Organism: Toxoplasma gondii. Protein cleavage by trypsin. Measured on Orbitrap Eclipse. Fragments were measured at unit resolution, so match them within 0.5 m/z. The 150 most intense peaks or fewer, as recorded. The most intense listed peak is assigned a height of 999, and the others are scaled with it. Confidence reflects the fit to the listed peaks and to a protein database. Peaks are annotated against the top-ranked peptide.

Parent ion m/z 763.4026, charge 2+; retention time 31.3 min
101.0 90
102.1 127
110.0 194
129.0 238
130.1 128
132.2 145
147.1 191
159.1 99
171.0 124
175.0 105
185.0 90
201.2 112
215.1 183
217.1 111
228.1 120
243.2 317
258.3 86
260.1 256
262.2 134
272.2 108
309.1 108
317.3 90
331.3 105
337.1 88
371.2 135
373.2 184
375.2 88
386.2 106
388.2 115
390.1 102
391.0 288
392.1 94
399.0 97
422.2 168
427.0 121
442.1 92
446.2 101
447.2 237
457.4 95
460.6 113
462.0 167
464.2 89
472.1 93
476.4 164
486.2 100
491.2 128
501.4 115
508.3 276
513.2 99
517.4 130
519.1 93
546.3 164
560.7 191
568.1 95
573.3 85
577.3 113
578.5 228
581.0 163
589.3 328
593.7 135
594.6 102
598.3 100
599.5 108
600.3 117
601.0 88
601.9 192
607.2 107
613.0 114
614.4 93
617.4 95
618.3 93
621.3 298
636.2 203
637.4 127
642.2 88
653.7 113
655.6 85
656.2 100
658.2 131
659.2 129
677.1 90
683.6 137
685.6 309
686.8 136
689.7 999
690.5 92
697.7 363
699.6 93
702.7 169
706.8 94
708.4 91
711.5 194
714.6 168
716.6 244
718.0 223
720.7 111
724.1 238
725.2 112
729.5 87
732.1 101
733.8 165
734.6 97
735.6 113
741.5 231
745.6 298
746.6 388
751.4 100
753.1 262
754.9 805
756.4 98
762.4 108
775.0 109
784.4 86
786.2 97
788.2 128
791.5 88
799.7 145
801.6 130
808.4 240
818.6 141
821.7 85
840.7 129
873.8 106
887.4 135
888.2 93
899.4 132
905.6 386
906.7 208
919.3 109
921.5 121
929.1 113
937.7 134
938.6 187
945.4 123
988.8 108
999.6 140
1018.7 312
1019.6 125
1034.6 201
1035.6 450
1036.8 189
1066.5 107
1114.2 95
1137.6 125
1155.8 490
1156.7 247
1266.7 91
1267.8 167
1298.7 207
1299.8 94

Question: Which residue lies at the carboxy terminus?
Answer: The residue is lysine (K).

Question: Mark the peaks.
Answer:
mz,ion
147.1,y(1) +K
476.4,y(4) +SEL
589.3,y(5) +L
690.5,y(6) +T
905.6,y(8) +SQ
1018.7,y(9) +I
1155.8,y(10) +H
243.2,b(2) +NQ
371.2,b(3) +Q
508.3,b(4) +H
621.3,b(5) +I
708.4,b(6) +S
1137.6,b(10)
697.7,y(12)-H2O^2
491.2,b(4)-NH3
215.1,a(2)
1266.7,b(11) or y(11)-NH3
906.7,y(8) 13C
1019.6,y(9) 13C
1156.7,y(10) 13C

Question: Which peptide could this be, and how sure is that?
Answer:
1) NQQHISQTLSELK | high, 99%

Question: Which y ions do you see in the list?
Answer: y1, y4, y5, y6, y8, y9 and y10.

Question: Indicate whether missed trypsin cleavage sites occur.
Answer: Count: 0.

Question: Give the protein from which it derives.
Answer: Uncharacterized protein (TGME49_295420, A0A125YIK6), residues 522 to 534.

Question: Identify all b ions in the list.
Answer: b2, b3, b4, b5, b6 and b10.